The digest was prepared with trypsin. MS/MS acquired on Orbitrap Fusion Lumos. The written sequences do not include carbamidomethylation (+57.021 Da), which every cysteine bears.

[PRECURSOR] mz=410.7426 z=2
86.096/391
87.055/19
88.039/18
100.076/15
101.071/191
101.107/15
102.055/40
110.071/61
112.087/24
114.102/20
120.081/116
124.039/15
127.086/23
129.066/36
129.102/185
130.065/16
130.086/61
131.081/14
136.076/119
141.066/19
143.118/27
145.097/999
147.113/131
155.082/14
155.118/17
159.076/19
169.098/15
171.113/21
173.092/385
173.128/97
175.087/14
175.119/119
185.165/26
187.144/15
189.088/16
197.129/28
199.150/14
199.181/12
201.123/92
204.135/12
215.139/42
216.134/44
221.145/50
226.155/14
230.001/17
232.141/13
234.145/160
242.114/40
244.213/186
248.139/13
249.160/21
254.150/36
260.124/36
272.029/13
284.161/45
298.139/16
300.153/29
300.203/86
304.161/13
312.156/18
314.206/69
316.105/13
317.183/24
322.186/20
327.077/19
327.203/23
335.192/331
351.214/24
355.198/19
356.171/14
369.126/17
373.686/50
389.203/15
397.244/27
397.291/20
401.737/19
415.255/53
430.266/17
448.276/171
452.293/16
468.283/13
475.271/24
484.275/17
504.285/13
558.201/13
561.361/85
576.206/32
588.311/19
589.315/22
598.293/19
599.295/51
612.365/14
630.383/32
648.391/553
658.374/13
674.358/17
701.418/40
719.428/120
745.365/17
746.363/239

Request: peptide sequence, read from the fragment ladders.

With a charge of 2+, the precursor at m/z 410.7426 amounts to 819.471 Da as a neutral molecule.

Take water plus a proton (19.018) as the start and read the y series from the C-terminus:
y1 147.113: +128.095 = K
y2 234.145: +87.032 = S
y3 335.192: +101.047 = T
y4 448.276: +113.084 = L/I
y5 561.361: +113.085 = L/I
y6 648.391: +87.030 = S
y7 719.428: +71.037 = A
Intact peptide (MH+) less the final y ion: 101.05 = T

Here is the b series, read from the N-terminus and starting from a proton (1.007):
b2 173.092: +172.085 = possibly A + T (order not shown)
b3 260.124: +87.032 = S

Calculated mass 819.470 Da; matched peptide TASLITSK. Telling L from I takes more than these masses.

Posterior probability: 0.99
Interpreted peaks:
- a2, 145.097
- y6, 648.391
- immonium L/I, 86.096
- b2, 173.092
- y3, 335.192
- y1-H2O, 129.102
- y4, 448.276
- y2, 234.145
- y1, 147.113
- y7, 719.428
- internal SL-CO, 173.128
- internal SL, 201.123
- y5, 561.361
- internal SLI, 314.206
- y1-NH3, 130.086
- internal SLIT, 415.255
- y2-H2O, 216.134
- internal IT, 215.139
- b3-H2O, 242.114
- y7-H2O, 701.418
- b3, 260.124
- y6-H2O, 630.383
- internal IT-H2O, 197.129
- y7-H2O²⁺, 351.214
- y3-H2O, 317.183
- internal AS-H2O, 141.066
- b4-H2O, 355.198
- internal AS, 159.076
- precursor-H2O²⁺, 401.737
- y4-H2O, 430.266
- internal TS, 189.088
- internal IT-CO, 187.144
- immonium K, 101.107
- internal AS-CO, 131.081
- b2-H2O, 155.082
- b5-H2O, 468.283